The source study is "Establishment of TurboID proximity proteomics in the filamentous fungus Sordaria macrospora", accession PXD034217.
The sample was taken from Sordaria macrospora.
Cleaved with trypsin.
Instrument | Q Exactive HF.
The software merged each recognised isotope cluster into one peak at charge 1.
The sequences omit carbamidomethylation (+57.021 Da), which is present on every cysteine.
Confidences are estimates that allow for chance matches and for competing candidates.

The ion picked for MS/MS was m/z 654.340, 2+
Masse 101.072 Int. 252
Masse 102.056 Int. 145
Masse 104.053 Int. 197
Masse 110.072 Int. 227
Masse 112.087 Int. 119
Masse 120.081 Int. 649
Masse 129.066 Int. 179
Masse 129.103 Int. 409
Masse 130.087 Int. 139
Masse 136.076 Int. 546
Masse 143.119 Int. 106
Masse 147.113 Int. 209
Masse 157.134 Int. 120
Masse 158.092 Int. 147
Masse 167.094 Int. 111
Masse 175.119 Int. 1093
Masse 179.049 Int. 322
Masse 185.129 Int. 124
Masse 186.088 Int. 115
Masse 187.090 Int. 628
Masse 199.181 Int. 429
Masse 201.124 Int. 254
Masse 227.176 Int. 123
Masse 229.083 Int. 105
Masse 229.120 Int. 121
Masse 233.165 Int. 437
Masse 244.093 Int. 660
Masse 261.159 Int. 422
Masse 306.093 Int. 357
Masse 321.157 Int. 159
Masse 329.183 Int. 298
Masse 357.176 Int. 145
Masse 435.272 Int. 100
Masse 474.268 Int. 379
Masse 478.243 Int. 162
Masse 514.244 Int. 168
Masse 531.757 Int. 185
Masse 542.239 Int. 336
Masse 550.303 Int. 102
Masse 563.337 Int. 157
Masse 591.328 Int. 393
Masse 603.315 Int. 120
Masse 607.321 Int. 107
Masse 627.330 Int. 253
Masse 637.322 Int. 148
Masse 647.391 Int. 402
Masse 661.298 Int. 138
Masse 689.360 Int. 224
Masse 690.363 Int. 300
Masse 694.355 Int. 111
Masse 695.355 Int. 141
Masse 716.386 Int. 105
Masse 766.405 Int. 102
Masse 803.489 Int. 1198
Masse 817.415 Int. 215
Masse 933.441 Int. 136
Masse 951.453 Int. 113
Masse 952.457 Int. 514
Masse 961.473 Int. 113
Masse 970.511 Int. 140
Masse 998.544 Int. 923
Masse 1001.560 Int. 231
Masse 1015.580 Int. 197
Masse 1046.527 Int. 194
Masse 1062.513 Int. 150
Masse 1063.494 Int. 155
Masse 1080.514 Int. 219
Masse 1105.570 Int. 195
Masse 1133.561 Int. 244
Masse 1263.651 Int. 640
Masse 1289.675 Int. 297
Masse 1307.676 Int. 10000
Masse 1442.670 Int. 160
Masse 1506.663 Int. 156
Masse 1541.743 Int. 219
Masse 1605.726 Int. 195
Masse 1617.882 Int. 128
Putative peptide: (+27.99)-YTPDRPVLYR
Est. probability: 0.70
Close rivals: YT(+27.99)PDRPVLYR 0.15
The fragments leave the site open.
Species: Sordaria macrospora; Neutral mass: 1306.665 Da
Peak assignments (first sequence):
imm(R-NH3)	112.087
imm(Y)	136.076
y1-NH3	158.092
y1	175.119
y2-NH3	321.157
y9-NH3++	550.303
y5	647.391
b5	661.298
y6	803.489
b8	970.511
y8-NH3	998.544
y8	1015.580
a9	1105.570
b9	1133.561
parent	1307.676